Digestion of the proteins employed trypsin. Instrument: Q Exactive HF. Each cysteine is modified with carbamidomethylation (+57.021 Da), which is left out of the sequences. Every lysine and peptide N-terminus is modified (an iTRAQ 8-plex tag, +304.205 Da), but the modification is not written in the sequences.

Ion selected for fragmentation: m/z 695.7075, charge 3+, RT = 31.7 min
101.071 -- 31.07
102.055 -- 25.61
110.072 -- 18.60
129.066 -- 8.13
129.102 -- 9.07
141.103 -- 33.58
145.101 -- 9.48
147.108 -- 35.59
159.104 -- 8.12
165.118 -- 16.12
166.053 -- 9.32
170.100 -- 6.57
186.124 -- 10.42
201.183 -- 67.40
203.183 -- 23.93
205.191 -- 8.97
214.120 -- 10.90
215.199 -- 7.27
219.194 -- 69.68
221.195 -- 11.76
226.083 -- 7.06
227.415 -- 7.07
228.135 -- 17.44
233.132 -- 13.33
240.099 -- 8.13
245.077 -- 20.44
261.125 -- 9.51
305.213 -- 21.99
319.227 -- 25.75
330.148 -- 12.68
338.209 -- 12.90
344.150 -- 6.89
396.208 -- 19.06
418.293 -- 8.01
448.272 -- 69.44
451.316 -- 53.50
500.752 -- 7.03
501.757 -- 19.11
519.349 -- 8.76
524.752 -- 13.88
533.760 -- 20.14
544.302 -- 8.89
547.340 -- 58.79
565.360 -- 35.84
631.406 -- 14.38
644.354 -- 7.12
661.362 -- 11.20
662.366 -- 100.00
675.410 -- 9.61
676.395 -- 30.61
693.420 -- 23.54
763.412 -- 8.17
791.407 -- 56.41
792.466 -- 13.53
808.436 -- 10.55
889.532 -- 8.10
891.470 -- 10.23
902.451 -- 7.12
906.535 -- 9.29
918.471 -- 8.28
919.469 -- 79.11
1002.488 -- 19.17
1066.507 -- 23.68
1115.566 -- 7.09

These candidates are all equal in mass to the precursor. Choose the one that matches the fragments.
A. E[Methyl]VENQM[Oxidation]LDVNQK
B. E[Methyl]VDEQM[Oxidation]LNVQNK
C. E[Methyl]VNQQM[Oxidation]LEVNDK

Pick B, E[Methyl]VDEQM[Oxidation]LNVQNK. Matched b and y ions: 6 for A, 10 for B and 3 for C.

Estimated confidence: 90%
Interpreted peaks:
* 101.071 = immonium Q
* 102.055 = immonium E
* 186.124 = NV-CO internal
* 214.120 = NV internal
* 228.135 = LN internal
* 233.132 = M[Oxidation]L-CO internal
* 245.077 = DE internal
* 261.125 = M[Oxidation]L internal
* 305.213 = tag ion
* 448.272 = b1
* 451.316 = y1
* 519.349 = a2
* 547.340 = b2
* 565.360 = y2
* 644.354 = b3-H2O
* 662.366 = b3
* 675.410 = y3-H2O
* 676.395 = y3-NH3
* 693.420 = y3
* 763.412 = a4
* 791.407 = b4
* 891.470 = a5
* 902.451 = b5-NH3
* 906.535 = y5
* 919.469 = b5
* 1066.507 = b6